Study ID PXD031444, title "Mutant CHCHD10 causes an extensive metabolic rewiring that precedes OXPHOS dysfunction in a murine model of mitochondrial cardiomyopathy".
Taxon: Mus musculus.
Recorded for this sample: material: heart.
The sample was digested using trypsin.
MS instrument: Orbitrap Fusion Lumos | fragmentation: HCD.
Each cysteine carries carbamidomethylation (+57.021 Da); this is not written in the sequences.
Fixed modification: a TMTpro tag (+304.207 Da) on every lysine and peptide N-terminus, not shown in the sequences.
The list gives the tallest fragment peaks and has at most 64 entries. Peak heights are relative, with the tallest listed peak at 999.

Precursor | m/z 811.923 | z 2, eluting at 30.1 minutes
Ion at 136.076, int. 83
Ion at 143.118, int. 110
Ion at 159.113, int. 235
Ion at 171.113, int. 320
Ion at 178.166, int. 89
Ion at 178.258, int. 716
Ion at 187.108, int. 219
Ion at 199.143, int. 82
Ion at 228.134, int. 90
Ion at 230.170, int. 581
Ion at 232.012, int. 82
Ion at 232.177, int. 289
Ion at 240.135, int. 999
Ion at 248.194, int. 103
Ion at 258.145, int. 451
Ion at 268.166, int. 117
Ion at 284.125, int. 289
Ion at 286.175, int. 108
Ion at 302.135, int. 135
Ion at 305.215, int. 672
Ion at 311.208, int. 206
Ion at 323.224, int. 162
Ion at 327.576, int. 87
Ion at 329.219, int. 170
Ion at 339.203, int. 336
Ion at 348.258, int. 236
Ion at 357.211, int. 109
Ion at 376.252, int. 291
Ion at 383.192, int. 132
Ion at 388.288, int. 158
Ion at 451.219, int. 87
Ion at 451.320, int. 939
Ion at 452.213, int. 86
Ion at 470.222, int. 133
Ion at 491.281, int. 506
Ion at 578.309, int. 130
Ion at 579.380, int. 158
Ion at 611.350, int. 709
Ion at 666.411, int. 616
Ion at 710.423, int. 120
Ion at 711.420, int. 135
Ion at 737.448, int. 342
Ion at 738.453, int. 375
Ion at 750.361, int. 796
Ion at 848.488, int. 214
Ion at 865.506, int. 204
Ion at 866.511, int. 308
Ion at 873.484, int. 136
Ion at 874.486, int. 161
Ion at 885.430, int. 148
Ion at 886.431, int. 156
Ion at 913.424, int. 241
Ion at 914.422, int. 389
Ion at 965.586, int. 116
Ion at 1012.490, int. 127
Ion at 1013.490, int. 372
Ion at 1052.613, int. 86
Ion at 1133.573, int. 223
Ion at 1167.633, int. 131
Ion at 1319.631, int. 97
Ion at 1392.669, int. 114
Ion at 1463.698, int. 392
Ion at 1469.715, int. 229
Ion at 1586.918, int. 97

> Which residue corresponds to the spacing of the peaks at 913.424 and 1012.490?
Gap of 99.066 observed, consistent with residue mass 99.068 for valine (V).

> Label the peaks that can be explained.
{"y1 +K": 451.320, "y2 +C": 611.350, "y3 +V": 710.423, "y4 +Y": 873.484, "b1 +A": 376.252, "b2 +D": 491.281, "b3 +S": 578.309, "b5 +GD": 750.361, "b6 +Y": 913.424, "b7 +V": 1012.490, "a1": 348.258, "a6": 885.430, "immonium Y": 136.076, "cleaved tag": 305.215, "a6 13C": 886.431}

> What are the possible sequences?
ADSGDYVCK
Chance of being right: 0.99
Alternative assignments: none

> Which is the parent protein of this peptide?
Titin (Ttn, A2ASS6), residues 9299 to 9307.

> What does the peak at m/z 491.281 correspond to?
You are looking at b2 at m/z 491.281, which corresponds to the first 2 residues (AD), charge 1+.

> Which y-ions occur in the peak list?
y1, y2, y3 and y4.

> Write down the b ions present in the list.
b1, b2, b3, b5, b6 and b7.